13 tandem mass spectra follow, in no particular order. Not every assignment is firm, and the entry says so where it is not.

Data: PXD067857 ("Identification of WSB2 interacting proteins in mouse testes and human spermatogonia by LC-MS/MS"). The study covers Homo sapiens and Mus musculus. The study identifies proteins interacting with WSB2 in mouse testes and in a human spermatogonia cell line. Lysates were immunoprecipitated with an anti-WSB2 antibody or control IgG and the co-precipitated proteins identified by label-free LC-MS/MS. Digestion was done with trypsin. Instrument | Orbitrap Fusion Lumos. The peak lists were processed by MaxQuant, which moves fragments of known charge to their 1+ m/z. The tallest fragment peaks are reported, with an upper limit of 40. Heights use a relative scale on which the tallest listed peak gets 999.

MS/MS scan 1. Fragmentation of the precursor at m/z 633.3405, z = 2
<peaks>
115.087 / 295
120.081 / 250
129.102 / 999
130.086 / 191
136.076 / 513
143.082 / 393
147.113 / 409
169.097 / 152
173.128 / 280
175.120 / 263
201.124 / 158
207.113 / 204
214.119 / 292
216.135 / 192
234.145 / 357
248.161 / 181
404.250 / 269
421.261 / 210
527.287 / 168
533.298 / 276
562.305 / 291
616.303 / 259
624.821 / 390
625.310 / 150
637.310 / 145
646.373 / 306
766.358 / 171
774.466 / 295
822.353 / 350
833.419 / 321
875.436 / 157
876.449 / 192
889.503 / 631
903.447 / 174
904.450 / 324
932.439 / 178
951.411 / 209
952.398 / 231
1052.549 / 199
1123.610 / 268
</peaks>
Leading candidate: AAAYDKLEK(+27.99)TK
Match probability: 90%
Other contenders: none found
Molecular formula: C56H92N14O19 | Theoretical neutral mass: 1264.6663 Da | Precursor mass error: +0.1 ppm | Matched intensity: 55% | Bonds covered: 9 of 10
Ion assignments:
a2 115.087
y1-H2O 129.102
y1-NH3 130.086
Imm-Y 136.076
b2 143.082
y1 147.113
b3 214.119
y2 248.161
y3 404.250
y4 533.298
y9 2+ 562.305
precursor-NH3 2+ 624.821
y5 646.373
y6 774.466
y7 889.503
y8 1052.549
y9 1123.610

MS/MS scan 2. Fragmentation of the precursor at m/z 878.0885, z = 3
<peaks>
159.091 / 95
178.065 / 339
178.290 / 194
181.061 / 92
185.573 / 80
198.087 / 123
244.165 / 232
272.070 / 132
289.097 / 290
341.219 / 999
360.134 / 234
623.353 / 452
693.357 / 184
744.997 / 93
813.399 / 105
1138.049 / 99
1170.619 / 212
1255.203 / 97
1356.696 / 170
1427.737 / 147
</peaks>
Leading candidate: SVSTSSYNYM(+15.99)HWYQQKPGQPPK via the M+3 peak
Match probability: 50%
Other contenders: SVSTSSYNYMH(+15.99)WYQQKPGQPPK via the M+3 peak (5%)
The fragments leave the site open.
Ion assignments (top candidate):
Imm-W 159.091
y2 244.165
y3 341.219
y6 623.353
y10 1170.619
y11 1356.696

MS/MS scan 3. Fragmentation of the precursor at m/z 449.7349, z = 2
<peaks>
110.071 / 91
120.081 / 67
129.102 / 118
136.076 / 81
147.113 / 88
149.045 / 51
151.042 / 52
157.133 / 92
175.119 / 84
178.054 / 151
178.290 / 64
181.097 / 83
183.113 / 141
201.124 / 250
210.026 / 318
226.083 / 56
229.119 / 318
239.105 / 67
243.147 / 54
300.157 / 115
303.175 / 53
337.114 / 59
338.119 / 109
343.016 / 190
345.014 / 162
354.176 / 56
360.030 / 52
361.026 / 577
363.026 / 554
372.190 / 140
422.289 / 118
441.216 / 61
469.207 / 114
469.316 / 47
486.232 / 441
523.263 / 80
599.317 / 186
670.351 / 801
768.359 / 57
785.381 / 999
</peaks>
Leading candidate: IDALNE(-18.01)NK
Match probability: 80%
Other contenders: none found
Ion assignments:
y1-H2O 129.102
y1 147.113
a2 201.124
int(NE(-18.01)) 226.083
b2 229.119
y2-H2O 243.147
b3 300.157
y3-H2O 354.176
y3 372.190
y4-NH3 469.207
y4 486.232
y5 599.317
y6 670.351
y7-NH3 768.359
y7 785.381

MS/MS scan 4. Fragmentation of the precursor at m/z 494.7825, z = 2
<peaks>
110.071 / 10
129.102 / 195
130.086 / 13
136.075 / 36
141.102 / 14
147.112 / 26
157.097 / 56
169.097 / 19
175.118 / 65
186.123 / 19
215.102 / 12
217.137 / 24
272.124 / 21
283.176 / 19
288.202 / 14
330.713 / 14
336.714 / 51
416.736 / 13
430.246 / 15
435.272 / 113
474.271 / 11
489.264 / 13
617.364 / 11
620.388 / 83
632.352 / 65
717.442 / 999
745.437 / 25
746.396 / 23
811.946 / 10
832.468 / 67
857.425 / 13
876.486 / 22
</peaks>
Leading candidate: GVDPK(+57.02)FLR
Match probability: 90%
Other contenders: none found
Molecular formula: C45H73N13O12 | Theoretical neutral mass: 987.5502 Da | Precursor mass error: +0.3 ppm | Matched intensity: 80% | Bonds covered: 6 of 7
Ion assignments:
a2 129.102
b2 157.097
y1 175.118
int(VD) 215.102
b3 272.124
int(PK(+57.02)) 283.176
y2 288.202
y6 2+ 416.736
int(PK(+57.02)F) 430.246
y3 435.272
y4 620.388
y5 717.442
y6 832.468

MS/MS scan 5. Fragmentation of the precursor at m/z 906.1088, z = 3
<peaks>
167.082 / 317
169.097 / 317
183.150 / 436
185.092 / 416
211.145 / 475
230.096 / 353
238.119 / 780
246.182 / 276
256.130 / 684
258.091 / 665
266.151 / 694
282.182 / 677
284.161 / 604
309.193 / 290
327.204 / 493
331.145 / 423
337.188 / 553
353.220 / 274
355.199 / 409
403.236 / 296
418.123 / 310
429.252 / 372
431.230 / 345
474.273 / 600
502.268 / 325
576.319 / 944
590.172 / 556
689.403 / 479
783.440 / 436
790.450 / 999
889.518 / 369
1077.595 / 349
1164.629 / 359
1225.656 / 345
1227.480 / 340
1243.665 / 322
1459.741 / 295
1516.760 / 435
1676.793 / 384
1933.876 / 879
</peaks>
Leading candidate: APSVFPLAPC(+57.02)C(+57.02)GDTPS(-18.01)STVTLGC(+57.02)LVK
Match probability: 45%
Other contenders: APSVFPLAPC(+57.02)C(+57.02)GDT(-18.01)PSSTVTLGC(+57.02)LVK (15%); APSVFPLAPC(+57.02)C(+57.02)GD(-18.01)TPSSTVTLGC(+57.02)LVK (15%)
The fragments leave the site open.
Ion assignments (top candidate):
int(PS(-18.01)) 167.082
b2 169.097
int(PL-CO) 183.150
int(PS) 185.092
int(PL) 211.145
int(PC(+57.02)-CO) 230.096
b3-H2O 238.119
y2 246.182
b3 256.130
int(PC(+57.02)) 258.091
int(PSV-H2O) 266.151
int(PLA) 282.182
int(PSV) 284.161
a4 327.204
int(LGC(+57.02)) 331.145
b4-H2O 337.188
b4 355.199
int(PC(+57.02)C(+57.02)) 418.123
int(FPLA) 429.252
int(PSVF) 431.230
a5 474.273
b5 502.268
y5 576.319
int(PC(+57.02)C(+57.02)GD) 590.172
y6 689.403
b8 783.440
y7 790.450
y8 889.518
y10 1077.595
y12-H2O 1225.656
y12 1243.665
y14 1459.741
y15 1516.760
y16 1676.793
y18 1933.876

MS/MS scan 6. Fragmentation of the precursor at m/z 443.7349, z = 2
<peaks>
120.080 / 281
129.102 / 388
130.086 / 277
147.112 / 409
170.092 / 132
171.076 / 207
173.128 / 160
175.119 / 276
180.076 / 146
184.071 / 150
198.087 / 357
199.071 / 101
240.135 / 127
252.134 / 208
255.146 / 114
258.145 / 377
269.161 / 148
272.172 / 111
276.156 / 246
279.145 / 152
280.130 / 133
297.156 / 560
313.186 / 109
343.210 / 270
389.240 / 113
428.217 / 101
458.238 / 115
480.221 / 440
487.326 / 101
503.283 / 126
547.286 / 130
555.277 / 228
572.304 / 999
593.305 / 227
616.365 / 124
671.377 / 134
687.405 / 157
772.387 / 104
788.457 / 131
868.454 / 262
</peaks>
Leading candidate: QSVS(-18.01)NLEK
Match probability: 90%
Other contenders: none found
Molecular formula: C37H63N11O14 | Theoretical neutral mass: 885.4556 Da | Precursor mass error: -0.4 ppm | Matched intensity: 57% | Bonds covered: 6 of 7
Ion assignments:
y1-H2O 129.102
y1-NH3 130.086
y1 147.112
int(S(-18.01)N) 184.071
b2-H2O 198.087
b2-NH3 199.071
y2-H2O 258.145
y2 276.156
b3-H2O 297.156
y3 389.240
b5-H2O 480.221
y4 503.283
y5-NH3 555.277
y5 572.304
b6-H2O 593.305
y6 671.377

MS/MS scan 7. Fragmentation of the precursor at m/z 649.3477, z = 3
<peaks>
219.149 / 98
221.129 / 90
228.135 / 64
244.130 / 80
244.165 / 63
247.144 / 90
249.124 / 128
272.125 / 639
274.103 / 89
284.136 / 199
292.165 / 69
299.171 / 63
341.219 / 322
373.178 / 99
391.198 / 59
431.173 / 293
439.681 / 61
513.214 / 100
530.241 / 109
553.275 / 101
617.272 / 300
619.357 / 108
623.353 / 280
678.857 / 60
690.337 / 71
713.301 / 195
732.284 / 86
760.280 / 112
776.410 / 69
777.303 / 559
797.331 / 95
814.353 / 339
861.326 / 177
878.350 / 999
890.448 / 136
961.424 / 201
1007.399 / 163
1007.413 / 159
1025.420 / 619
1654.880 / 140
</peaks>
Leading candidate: KNYLAWYQQKPGQPPK
Match probability: 75%
Other contenders: none found
Ion assignments:
y2 244.165
y3 341.219
y6 623.353
y11 2+ 678.857
b6 776.410

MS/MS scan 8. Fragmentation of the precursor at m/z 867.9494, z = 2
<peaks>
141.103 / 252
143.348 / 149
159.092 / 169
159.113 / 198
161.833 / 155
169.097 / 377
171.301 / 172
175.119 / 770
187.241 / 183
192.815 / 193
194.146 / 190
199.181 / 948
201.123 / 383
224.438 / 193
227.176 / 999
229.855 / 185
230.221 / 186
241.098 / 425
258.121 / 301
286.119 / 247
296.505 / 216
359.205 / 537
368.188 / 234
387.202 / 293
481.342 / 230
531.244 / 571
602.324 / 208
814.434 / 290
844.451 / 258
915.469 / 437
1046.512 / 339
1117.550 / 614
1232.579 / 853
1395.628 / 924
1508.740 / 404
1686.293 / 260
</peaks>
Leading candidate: LLIYDAS(+27.99)SLESGVPSR
Match probability: 45%
Other contenders: LLIYDASS(+27.99)LESGVPSR (45%)
The fragments leave the site open.
Ion assignments (top candidate):
y1 175.119
a2 199.181
int(SL) 201.123
b2 227.176
y3 359.205
y6 602.324
y8 844.451
y10 1046.512
y11 1117.550
y12 1232.579
y13 1395.628
y14 1508.740

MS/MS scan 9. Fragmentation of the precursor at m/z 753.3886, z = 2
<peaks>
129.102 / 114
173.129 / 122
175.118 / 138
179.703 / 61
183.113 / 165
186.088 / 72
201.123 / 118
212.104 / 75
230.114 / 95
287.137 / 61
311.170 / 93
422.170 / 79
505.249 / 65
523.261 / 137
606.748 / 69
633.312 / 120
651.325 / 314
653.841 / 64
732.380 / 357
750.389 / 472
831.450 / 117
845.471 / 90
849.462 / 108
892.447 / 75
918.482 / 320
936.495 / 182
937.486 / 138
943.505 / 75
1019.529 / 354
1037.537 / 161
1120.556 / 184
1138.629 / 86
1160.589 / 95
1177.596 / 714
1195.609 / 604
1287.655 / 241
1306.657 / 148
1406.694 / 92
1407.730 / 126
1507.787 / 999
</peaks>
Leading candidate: unassigned

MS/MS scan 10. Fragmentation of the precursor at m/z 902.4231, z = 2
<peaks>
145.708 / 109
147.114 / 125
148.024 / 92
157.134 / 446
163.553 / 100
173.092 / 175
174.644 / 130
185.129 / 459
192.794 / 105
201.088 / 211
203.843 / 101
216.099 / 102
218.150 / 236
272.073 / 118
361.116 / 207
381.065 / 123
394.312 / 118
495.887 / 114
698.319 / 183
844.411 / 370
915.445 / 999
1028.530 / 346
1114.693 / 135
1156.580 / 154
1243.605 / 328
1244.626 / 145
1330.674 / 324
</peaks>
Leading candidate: IAEC(+57.02)SSQLAE(-18.01)EEEKAK
Match probability: 20%
Other contenders: IAEC(+57.02)SSQLAEE(-18.01)EEKAK (20%); IAEC(+57.02)SSQLAEEE(-18.01)EKAK (20%); IAEC(+57.02)SSQLAEEEE(-18.01)KAK (20%)
The fragments leave the site open.
Ion assignments (top candidate):
y1 147.114
a2 157.134
int(AE-CO) 173.092
b2 185.129
int(AE) 201.088
int(SQ) 216.099
y2 218.150
int(AEC(+57.02)) 361.116
y7 844.411
y8 915.445
y9 1028.530
y10 1156.580
y11 1243.605
y12 1330.674

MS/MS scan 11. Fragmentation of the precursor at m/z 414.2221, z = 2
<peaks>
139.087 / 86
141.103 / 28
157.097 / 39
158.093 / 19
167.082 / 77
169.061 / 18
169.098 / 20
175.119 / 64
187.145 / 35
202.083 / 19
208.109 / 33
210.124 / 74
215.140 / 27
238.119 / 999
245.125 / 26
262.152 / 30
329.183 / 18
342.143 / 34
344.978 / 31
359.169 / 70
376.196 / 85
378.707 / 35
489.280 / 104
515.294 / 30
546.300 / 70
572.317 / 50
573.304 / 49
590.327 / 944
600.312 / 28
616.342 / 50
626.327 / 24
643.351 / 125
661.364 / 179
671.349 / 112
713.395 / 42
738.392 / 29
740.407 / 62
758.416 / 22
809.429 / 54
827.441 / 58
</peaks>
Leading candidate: S(-18.01)PSKSPSR
Match probability: 75%
Other contenders: SPAPAQTR (5%)
Another sequence also explains some of the peaks.
Ion assignments (top candidate):
a2 139.087
y1-NH3 158.093
b2 167.082
y1 175.119
y2-NH3 245.125
y2 262.152
y6-H2O 643.351
y6 661.364
y7-H2O 740.407
y7 758.416
precursor 827.441

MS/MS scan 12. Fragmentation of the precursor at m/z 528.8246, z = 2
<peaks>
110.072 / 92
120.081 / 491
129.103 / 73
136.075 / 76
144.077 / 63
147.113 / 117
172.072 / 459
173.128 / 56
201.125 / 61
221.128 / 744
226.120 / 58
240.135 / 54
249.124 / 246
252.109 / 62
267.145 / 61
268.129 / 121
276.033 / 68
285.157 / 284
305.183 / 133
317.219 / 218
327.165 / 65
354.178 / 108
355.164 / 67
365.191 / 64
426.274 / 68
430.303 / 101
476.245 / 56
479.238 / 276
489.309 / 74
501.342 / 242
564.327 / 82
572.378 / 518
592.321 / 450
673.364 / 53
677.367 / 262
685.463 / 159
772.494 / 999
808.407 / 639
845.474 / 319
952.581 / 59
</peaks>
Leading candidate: NGLSLAALK(+42.01)K
Match probability: 90%
Other contenders: none found
Molecular formula: C47H85N13O14 | Theoretical neutral mass: 1055.6339 Da | Precursor mass error: +0.7 ppm | Matched intensity: 46% | Bonds covered: 8 of 9
Ion assignments:
y1-H2O 129.103
a2 144.077
y1 147.113
b2 172.072
int(LS-CO) 173.128
int(LS) 201.125
b3-H2O 267.145
b3-NH3 268.129
b3 285.157
y2 317.219
b4-H2O 354.178
b4-NH3 355.164
int(AALK(+42.01)) 426.274
y3 430.303
y4 501.342
y5 572.378
y6 685.463
y7 772.494

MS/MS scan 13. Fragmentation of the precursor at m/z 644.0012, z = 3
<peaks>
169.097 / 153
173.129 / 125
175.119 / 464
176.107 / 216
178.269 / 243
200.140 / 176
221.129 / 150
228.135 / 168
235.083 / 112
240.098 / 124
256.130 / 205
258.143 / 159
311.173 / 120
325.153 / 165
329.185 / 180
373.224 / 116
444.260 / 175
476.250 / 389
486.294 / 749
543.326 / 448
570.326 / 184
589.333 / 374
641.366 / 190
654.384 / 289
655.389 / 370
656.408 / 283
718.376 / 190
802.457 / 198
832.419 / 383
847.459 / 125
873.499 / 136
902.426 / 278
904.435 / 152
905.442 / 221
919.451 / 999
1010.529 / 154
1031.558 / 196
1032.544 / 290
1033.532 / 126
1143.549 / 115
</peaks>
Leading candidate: K(+27.99)ATLQAEQLSNELATER
Match probability: 85%
Other contenders: none found
Molecular formula: C80H136N24O31 | Theoretical neutral mass: 1928.9803 Da | Precursor mass error: +0.7 ppm | Matched intensity: 44% | Bonds covered: 11 of 16
Ion assignments:
y1 175.119
a2 200.140
b2 228.135
b3-H2O 311.173
b3 329.185
y4 476.250
b5 570.326
y5 589.333
b6 641.366
y6 718.376
y7 832.419
y8-NH3 902.426
y8 919.451
y9 1032.544